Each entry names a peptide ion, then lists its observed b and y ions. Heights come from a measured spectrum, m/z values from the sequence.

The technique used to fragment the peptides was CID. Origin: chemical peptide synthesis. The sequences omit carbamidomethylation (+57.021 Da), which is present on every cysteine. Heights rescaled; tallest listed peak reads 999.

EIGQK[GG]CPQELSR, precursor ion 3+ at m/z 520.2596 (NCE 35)
175.12	20	y1
243.13	60	b2
262.15	50	y2
300.16	10	b3
335.68	100	b5^2
365.20	999	y6^2
375.24	140	y3
415.69	40	b6^2
428.21	130	b4
445.21	789	y7^2
464.22	60	b7^2
504.28	230	y4
566.28	569	y8^2
592.77	20	b9^2
630.31	40	y9^2
632.34	50	y5
649.31	20	b10^2
658.82	609	y10^2
670.35	30	b5
715.36	10	y11^2
729.39	260	y6
830.38	30	b6

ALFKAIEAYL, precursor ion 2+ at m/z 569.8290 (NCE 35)
185.13	30	b2
295.17	290	y2
332.20	20	b3
366.20	100	y3
422.75	130	b8^2
460.29	60	b4
477.77	80	y8^2
495.24	340	y4
504.28	999	b9^2
531.33	40	b5
608.33	30	y5
644.41	420	b6
679.37	20	y6
773.46	270	b7
807.46	30	y7
844.49	859	b8
954.53	140	y8
1007.56	450	b9

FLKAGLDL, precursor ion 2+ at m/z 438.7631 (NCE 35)
132.10	40	y1
247.13	120	y2
261.16	300	b2
373.22	220	b7^2
389.25	30	b3
417.23	20	y4
460.29	20	b4
488.27	70	y5
517.31	10	b5
616.37	999	y6
630.40	160	b6
729.45	80	y7
745.42	260	b7

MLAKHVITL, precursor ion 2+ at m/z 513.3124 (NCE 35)
233.15	509	y2
245.13	140	b2
316.17	50	b3
340.70	30	b6^2
346.23	40	y3
391.25	170	y7^2
397.24	170	b7^2
444.26	20	b4
445.30	20	y4
447.79	999	y8^2
581.32	30	b5
582.36	60	y5
680.39	260	b6
710.46	60	y6
781.49	380	y7
793.48	959	b7
894.58	80	y8

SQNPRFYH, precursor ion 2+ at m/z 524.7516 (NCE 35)
156.08	230	y1
216.10	420	b2
311.66	70	y4^2
319.14	80	y2
330.14	100	b3
360.18	90	y5^2
365.69	20	b6^2
417.21	430	y6^2
427.19	30	b4
447.22	70	b7^2
466.21	150	y3
481.24	110	y7^2
583.29	100	b5
622.31	50	y4
719.36	999	y5
730.36	130	b6
833.41	819	y6
893.43	999	b7